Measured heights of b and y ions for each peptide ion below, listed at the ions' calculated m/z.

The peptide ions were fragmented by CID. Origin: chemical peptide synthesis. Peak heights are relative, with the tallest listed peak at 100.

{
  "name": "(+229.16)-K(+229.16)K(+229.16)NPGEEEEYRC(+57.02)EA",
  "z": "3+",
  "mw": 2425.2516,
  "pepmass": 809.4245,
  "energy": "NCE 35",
  "productMz": [472.847, 529.868, 535.229, 578.394, 587.428, 606.905, 671.427, 684.772, 698.293, 735.948, 827.335, 864.990, 920.423, 944.686, 946.522, 956.378, 1058.729, 1085.420, 1104.588, 1214.463, 1271.484, 1368.537, 1482.580],
  "I": [4, 60, 2, 4, 9, 7, 40, 4, 64, 42, 13, 100, 9, 4, 13, 16, 11, 16, 2, 2, 4, 20, 2],
  "label": ["b2^2", "b3^2", "y4", "b4^2", "b1", "b5^2", "b6^2", "y11^2", "y5", "b7^2", "y6", "b9^2", "y13^2", "b2", "b10^2", "y7", "b3", "y8", "b12^2", "y9", "y10", "y11", "y12"]
}

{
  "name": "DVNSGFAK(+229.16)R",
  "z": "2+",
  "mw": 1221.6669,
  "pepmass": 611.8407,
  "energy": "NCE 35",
  "productMz": [175.119, 215.103, 329.146, 375.745, 404.256, 416.178, 447.772, 473.199, 504.793, 524.785, 532.377, 554.327, 691.305, 750.482, 807.504, 894.536, 1008.579, 1048.562],
  "I": [3, 2, 2, 1, 5, 1, 13, 2, 22, 1, 3, 100, 2, 2, 3, 3, 3, 11],
  "label": ["y1", "b2", "b3", "y4^2", "y5^2", "b4", "y6^2", "b5", "y7^2", "b8^2", "y2", "y8^2", "b7", "y4", "y5", "y6", "y7", "b8"]
}

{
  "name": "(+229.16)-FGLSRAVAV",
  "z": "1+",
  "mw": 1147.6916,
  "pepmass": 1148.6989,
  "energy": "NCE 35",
  "productMz": [377.239, 434.260, 515.330, 547.344, 602.362, 634.376, 715.446, 772.468, 790.477, 861.514, 960.583, 1031.620],
  "I": [13, 22, 6, 41, 6, 29, 6, 22, 86, 25, 32, 100],
  "label": ["b1", "b2", "y5", "b3", "y6", "b4", "y7", "y8", "b5", "b6", "b7", "b8"]
}

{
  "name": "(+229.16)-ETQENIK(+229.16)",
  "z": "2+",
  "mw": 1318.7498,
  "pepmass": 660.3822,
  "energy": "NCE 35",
  "productMz": [359.213, 376.276, 460.260, 481.279, 489.360, 588.319, 603.403, 717.362, 732.445, 831.405, 860.504, 944.489, 961.552],
  "I": [52, 91, 26, 26, 35, 43, 100, 61, 30, 48, 26, 61, 87],
  "label": ["b1", "y1", "b2", "y6^2", "y2", "b3", "y3", "b4", "y4", "b5", "y5", "b6", "y6"]
}